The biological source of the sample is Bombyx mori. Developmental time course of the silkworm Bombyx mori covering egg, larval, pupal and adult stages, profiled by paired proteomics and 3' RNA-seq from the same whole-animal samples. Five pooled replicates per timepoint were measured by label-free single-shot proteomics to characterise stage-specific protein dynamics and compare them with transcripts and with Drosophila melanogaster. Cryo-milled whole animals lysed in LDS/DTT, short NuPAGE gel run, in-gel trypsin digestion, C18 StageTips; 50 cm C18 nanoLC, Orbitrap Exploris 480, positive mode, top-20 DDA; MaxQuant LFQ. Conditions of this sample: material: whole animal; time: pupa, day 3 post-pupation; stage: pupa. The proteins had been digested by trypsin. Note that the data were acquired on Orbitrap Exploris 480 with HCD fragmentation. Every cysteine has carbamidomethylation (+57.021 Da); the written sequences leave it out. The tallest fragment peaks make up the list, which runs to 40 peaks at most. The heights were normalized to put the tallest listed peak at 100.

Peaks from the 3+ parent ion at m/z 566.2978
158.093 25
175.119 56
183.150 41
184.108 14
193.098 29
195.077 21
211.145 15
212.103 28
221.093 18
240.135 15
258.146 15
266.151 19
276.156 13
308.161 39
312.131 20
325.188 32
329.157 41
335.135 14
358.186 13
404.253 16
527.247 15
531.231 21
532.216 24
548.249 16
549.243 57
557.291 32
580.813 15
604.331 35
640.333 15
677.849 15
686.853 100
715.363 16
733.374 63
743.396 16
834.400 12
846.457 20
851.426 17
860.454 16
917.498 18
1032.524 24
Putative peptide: NPLPDKDAIEAEKEK
Match confidence: 99%
Molecular formula: C73H121N19O27
Mass error: +2.1 ppm
Explained intensity: 61%
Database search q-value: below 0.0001
Protein match: Thymosin beta (733028, A0A8R2M734)
Species: Bombyx mori
Measured neutral mass: 1695.872 Da
Residues whose order the peaks leave open: N1-P2, P4-D5, A11-E12, E14-K15
Labelled peaks: 686.853 [y12(2+)] | 733.374 [y6] | 183.150 [int PL-CO] | 308.161 [b3-NH3] | 604.331 [y5] | 325.188 [b3] | 212.103 [b2] | 1032.524 [y9] | 195.077 [b2-NH3] | 846.457 [y7] | 917.498 [y8] | 851.426 [b8] | 743.396 [y13(2+)] | 715.363 [y6-H2O] | 404.253 [y3] | 580.813 [y10(2+)] | 211.145 [int PL] | 677.849 [y12-H2O(2+)] | 527.247 [int PDKDA] | 258.146 [y2-H2O] | 640.333 [int PDKDAI] | 184.108 [a2] | 358.186 [y6-H2O(2+)] | 276.156 [y2] | 834.400 [b8-NH3]